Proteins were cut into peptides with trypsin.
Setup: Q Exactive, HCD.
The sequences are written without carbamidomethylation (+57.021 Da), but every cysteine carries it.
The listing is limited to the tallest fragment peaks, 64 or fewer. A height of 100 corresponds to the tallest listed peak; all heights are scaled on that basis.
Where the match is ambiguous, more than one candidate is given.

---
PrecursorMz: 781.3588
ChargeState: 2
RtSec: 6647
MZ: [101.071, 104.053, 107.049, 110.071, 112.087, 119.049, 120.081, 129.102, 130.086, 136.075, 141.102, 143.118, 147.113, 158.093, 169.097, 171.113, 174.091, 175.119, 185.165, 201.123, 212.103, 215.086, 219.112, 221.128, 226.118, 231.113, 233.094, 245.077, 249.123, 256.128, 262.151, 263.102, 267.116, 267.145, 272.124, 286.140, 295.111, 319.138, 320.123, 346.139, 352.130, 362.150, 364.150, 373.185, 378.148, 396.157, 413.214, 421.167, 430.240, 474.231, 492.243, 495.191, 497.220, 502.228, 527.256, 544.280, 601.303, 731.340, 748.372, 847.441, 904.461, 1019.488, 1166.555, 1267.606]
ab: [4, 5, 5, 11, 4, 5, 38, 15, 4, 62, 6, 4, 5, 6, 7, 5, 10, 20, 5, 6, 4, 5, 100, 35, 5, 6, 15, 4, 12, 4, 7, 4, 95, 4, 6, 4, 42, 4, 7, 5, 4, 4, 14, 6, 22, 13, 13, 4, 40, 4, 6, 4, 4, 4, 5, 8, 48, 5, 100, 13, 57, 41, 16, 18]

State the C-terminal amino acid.
It is arginine (R).

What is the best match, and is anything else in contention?
YMTFDGVFGNPASR 99%

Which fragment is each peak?
imm. M (104.053) | imm. R-17 (112.087) | imm. F (120.081) | imm. Y (136.075) | PA-28 internal (141.102) | y1-17 (158.093) | PA internal (169.097) | y1 (175.119) | NP internal (212.103) | MT-18 internal (215.086) | TF-28 internal (221.128) | TF-18 internal (231.113) | MT internal (233.094) | TF internal (249.123) | PAS internal (256.128) | y2 (262.151) | FD internal (263.102) | a2 (267.116) | DGV internal (272.124) | b2 (295.111) | FGN internal (319.138) | FDG internal (320.123) | TFD-18 internal (346.139) | TFD internal (364.150) | b3-18 (378.148) | b3 (396.157) | y4-17 (413.214) | y4 (430.240) | MTFD internal (495.191) | y5-17 (527.256) | y5 (544.280) | y6 (601.303) | y7-17 (731.340) | y7 (748.372) | y8 (847.441) | y9 (904.461) | y10 (1019.488) | y11 (1166.555) | y12 (1267.606)

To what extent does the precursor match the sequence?
The calculated value is m/z 781.3588, and the resulting error is 0.0 ppm.

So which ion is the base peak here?
m/z 748.372 is identified as y7, representing the last 7 residues (FGNPASR), charge 1+.